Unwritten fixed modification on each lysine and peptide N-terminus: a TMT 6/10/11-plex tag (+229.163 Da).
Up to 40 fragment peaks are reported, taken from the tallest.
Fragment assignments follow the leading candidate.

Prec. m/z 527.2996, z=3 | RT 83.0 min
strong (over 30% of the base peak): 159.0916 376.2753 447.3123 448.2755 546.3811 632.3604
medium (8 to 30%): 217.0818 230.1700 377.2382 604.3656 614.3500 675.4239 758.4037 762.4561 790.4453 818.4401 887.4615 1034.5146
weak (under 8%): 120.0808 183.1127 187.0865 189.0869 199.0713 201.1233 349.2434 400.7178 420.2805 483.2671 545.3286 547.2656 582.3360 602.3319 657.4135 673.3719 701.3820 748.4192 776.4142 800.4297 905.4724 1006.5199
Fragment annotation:
| m/z | ion |
|---|---|
| 376.2753 | y1 |
| 447.3123 | y2 |
| 546.3811 | y3 |
| 675.4239 | y4 |
| 762.4561 | y5 |
| 602.3319 | y9^2 |
| 377.2382 | b1 |
| 448.2755 | b2 |
| 545.3286 | b3 |
| 632.3604 | b4 |
| 818.4401 | b5 |
| 905.4724 | b6 |
| 1034.5146 | b7 |
| 657.4135 | y4-H2O |
| 614.3500 | b4-H2O |
| 800.4297 | b5-H2O |
| 887.4615 | b6-H2O |
| 349.2434 | a1 |
| 420.2805 | a2 |
| 604.3656 | a4 |
| 1006.5199 | a7 |
| 790.4453 | parent^2 |
| 189.0869 | SE-CO internal |
| 199.0713 | SE-H2O internal |
| 217.0818 | SE internal |
| 120.0808 | imm F |
| 159.0916 | imm W |
| 230.1700 | cleaved tag |
Likeliest peptide: FAPSWSEVAK
Confidence: 0.99
Modifications: only the fixed ones
Calculated monoisotopic mass: 1578.8812 Da
Precursor error: -2.7 ppm
Share of listed intensity explained: 89%
Order not fixed by the main ion series: none

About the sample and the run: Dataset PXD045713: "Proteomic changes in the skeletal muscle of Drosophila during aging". Sample species: Drosophila melanogaster. Recorded for this sample: run type: fraction series; strain: w1118; material: thorax (skeletal muscle), male; mixed conditions: age 1 week and 8 weeks; fraction: 4. The proteins were cleaved with trypsin. Mass spectrometer: Orbitrap Fusion. Fragmentation method: HCD.